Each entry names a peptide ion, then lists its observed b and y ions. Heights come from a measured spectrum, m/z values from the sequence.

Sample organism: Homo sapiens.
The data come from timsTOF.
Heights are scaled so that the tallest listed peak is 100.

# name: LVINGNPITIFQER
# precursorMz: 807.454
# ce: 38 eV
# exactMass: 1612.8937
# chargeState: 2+
# mz,rel_int %,Ion
213.160,100,b2
304.162,62,y2
326.244,58,b3
432.220,50,y3
440.287,66,b4
497.308,56,b5
579.289,90,y4
611.351,47,b6
692.373,49,y5
793.420,84,y6
821.488,48,b8
906.504,42,y7
1003.557,87,y8
1035.620,24,b10
1117.600,51,y9
1174.621,33,y10
1288.664,35,y11
1401.749,64,y12

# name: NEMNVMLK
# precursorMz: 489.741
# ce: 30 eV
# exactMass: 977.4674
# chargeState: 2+
# mz,rel_int %,Ion
260.197,85,y2
375.133,64,b3
391.237,100,y3
490.306,54,y4
588.245,86,b5
604.349,94,y5
735.389,72,y6
864.432,29,y7

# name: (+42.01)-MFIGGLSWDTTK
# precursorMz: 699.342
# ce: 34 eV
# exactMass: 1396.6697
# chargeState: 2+
# mz,rel_int %,Ion
321.127,99,b2
349.208,31,y3
434.211,16,b3
464.235,17,y4
491.232,15,b4
548.254,20,b5
650.314,24,y5
661.338,16,b6
737.346,46,y6
850.430,13,y7
907.452,24,y8
964.473,100,y9
1077.557,44,y10
1224.626,28,y11

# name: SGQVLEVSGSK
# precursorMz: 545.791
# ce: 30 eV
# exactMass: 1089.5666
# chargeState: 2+
# mz,rel_int %,Ion
234.145,5,y2
273.119,38,b3
291.166,12,y3
372.188,19,b4
378.198,18,y4
477.267,25,y5
485.272,6,b5
606.309,64,y6
614.314,19,b6
713.383,7,b7
719.393,100,y7
800.415,11,b8
818.462,50,y8
944.468,12,b10
946.520,5,y9
1003.542,7,y10

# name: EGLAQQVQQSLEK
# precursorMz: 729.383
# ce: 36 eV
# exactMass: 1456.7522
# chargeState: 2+
# mz,rel_int %,Ion
276.155,61,y2
300.155,100,b3
371.193,68,b4
389.239,63,y3
476.271,73,y4
499.251,43,b5
604.330,57,y5
627.310,61,b6
726.378,34,b7
732.389,76,y6
831.457,93,y7
854.437,36,b8
959.516,89,y8
982.495,58,b9
1069.527,30,b10
1087.574,19,y9
1158.611,43,y10
1182.611,43,b11

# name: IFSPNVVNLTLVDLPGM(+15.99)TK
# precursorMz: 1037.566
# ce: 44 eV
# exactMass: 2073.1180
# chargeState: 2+
# mz,rel_int %,Ion
348.192,39,b3
445.245,59,b4
452.217,17,y4
549.270,100,y5
658.356,14,b6
662.354,17,y6
757.424,97,b7
777.381,36,y7
871.467,56,b8
876.450,77,y8
984.551,18,b9
989.534,48,y9
1085.599,34,b10
1090.581,39,y10
1198.683,30,b11
1297.751,18,b12
1317.708,20,y12
1416.777,20,y13

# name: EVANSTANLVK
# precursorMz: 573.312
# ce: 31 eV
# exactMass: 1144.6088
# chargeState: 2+
# mz,rel_int %,Ion
229.118,8,b2
246.181,10,y2
300.155,8,b3
359.265,8,y3
414.198,12,b4
473.308,15,y4
501.230,7,b5
544.345,20,y5
602.278,5,b6
645.393,35,y6
673.315,4,b7
732.425,52,y7
846.468,44,y8
900.442,3,b9
917.505,100,y9
999.511,3,b10
1016.573,6,y10

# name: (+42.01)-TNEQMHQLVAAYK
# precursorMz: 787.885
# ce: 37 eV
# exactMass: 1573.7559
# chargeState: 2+
# mz,rel_int %,Ion
258.108,51,b2
310.176,30,y2
381.213,79,y3
387.151,45,b3
452.250,99,y4
515.210,25,b4
551.319,100,y5
646.250,68,b5
664.403,30,y6
783.309,39,b6
792.461,68,y7
911.368,33,b7
929.520,31,y8
1024.452,47,b8
1060.561,36,y9
1123.520,25,b9
1188.619,45,y10
1194.557,34,b10
1265.594,47,b11
1317.662,20,y11
1428.658,38,b12

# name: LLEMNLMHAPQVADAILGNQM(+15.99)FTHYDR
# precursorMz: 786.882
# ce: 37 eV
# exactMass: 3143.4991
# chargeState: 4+
# mz,rel_int %,Ion
227.175,19,b2
290.146,21,y2
356.218,100,b3
453.209,11,y3
487.258,18,b4
491.746,39,b8++
557.243,11,y8++
575.791,22,b10++
590.268,16,y4
601.301,16,b5
639.820,17,b11++
642.775,16,y10++
689.354,20,b12++
691.316,26,y5
699.317,21,y11++
714.385,19,b6
724.873,25,b13++
755.859,59,y12++
782.387,28,b14++
791.378,24,y13++
817.905,22,b15++
838.384,26,y6
845.426,26,b7
848.891,26,y14++
884.410,21,y15++
933.944,12,y16++
982.485,8,b8
985.420,11,y7
1046.500,41,y18++
1053.522,13,b9
1082.018,12,y19++
1113.478,20,y8
1150.547,17,y20++
1150.575,17,b10
1227.521,15,y9
1278.633,13,b11
1284.543,27,y10
1346.656,9,b24++
1397.627,10,y11
1448.739,10,b13

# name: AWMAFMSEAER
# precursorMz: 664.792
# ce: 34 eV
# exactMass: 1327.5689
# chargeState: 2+
# mz,rel_int %,Ion
258.124,81,b2
304.162,20,y2
375.199,46,y3
389.164,16,b3
460.201,19,b4
504.241,27,y4
591.273,50,y5
607.270,12,b5
722.314,35,y6
738.310,17,b6
869.382,42,y7
940.419,55,y8
1071.460,100,y9